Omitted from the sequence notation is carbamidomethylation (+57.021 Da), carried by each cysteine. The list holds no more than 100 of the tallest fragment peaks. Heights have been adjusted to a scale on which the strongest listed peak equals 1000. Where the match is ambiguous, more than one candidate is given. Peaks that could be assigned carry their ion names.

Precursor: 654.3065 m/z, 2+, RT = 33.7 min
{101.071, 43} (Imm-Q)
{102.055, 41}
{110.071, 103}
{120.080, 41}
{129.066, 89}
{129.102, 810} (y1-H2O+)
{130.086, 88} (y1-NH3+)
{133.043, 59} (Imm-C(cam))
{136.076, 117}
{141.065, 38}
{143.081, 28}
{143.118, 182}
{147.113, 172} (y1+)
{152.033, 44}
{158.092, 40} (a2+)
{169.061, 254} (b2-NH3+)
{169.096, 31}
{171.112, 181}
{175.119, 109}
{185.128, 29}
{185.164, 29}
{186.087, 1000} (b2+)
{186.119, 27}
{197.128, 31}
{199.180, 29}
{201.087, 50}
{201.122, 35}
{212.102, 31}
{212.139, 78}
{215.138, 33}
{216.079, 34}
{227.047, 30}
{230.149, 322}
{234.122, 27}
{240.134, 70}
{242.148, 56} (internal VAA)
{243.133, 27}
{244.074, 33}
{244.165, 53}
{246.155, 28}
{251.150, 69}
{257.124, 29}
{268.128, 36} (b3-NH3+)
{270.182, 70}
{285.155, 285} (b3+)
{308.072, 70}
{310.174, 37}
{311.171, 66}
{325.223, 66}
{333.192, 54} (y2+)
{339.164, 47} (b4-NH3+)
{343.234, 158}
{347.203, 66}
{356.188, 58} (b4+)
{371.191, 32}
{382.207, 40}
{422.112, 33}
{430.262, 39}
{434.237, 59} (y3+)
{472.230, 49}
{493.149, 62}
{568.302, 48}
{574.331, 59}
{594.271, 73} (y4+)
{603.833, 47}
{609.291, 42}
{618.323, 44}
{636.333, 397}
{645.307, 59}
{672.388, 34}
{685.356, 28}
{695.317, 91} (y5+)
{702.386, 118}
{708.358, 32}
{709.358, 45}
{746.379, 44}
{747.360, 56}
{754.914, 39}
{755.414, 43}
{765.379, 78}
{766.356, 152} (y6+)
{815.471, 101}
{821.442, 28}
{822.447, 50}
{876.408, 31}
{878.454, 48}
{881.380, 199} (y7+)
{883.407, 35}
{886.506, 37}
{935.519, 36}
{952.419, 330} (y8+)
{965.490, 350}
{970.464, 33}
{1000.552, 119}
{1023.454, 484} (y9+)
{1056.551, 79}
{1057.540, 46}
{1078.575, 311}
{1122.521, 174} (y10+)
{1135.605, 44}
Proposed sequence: GQVAADATCTWK
Estimated probability: 99%
Formula: C55H86N16O19S
Theoretical neutral mass: 1306.5976 Da
Share of listed intensity explained: 46%
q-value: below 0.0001
Species: Nasonia vitripennis
Likely co-fragmented peptide: TKISLEPGTAYK/2 at m/z 654.36, with 230.149 b2+, 310.174 y2+, 343.234 b3+, 430.262 b4+, 636.333 y6+, 672.388 b6+, 765.379 y7+, 878.454 y8+, 965.490 y9+, 1078.575 y10+

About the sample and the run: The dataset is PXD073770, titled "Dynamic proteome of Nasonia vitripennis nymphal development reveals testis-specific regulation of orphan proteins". Species: Nasonia vitripennis. Proteins were digested with trypsin. Measurements were performed with Q Exactive HF as the instrument.